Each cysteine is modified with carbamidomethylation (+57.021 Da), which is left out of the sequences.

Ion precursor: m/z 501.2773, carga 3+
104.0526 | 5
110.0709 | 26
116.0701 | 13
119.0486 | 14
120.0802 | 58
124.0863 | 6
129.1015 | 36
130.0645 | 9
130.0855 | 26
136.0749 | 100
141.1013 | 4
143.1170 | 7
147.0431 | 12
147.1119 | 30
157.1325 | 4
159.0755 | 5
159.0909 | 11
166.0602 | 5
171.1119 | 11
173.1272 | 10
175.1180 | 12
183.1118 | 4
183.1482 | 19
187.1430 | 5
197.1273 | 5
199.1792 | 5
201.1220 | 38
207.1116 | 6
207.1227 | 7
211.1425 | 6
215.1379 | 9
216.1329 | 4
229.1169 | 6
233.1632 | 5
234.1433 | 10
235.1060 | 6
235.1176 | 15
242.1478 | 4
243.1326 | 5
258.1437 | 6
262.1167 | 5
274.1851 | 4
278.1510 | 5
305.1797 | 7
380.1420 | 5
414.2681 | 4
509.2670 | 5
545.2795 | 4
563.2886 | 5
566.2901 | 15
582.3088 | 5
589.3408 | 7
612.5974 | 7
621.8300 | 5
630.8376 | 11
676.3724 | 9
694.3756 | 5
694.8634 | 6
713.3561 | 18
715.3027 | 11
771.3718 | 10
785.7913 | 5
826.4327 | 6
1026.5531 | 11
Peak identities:
120.08 → Imm-F
129.10 → y1-H2O
147.11 → y1
130.09 → y1-NH3
110.07 → Imm-H
713.36 → y7
566.29 → y6
1026.55 → y10
171.11 → b2
630.84 → y12++
234.14 → y2
676.37 → b7
143.12 → a2
305.18 → y3
694.86 → y14++
826.43 → y8
563.29 → b6
509.27 → y5
262.12 → int. FGG
582.31 → y11++
621.83 → y12-H2O++
545.28 → b6-H2O
216.13 → y2-H2O
242.15 → b3
Potential peptides:
  IGAPHSLIFGGFASK	0.99
Explained intensity: 44% | Backbone bonds with an ion: 13 of 14 | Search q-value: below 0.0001 | Protein match: Acyl-CoA synthetase short-chain family member 3, mitochondrial (ACSS3, A0A671XAX6) | Protein positions: 199-213 | Observed mass: 1500.810 Da

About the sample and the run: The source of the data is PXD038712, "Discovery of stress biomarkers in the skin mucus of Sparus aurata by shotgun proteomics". Sample: Sparus aurata. Sample details: material: skin mucus; treatment: repeated net-handling. Protease: trypsin. Run on Q Exactive.